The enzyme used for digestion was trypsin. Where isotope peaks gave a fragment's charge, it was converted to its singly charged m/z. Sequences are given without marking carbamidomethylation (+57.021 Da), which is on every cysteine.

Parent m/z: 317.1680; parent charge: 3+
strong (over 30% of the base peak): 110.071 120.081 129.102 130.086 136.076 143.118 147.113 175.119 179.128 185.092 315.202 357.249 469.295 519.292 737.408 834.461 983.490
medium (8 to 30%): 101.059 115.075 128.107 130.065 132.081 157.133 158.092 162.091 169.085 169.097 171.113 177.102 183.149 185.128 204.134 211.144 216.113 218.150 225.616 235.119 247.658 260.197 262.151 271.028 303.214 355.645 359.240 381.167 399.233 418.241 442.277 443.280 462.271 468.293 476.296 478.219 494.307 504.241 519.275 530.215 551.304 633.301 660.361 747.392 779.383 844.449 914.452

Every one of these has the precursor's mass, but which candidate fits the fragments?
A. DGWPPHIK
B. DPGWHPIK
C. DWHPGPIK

The answer is B, DPGWHPIK. Matched b and y ions per candidate: 5 for A, 8 for B and 5 for C.

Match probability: 0.99
Peak assignments:
110.071  immonium H
129.102  y1-H2O
130.086  y1-NH3
147.113  y1
179.128  y3²⁺
185.092  a2
247.658  y4²⁺
260.197  y2
357.249  y3
381.167  int. GWH
476.296  y4-H2O
478.219  int. PGWH
494.307  y4
737.408  y6
834.461  y7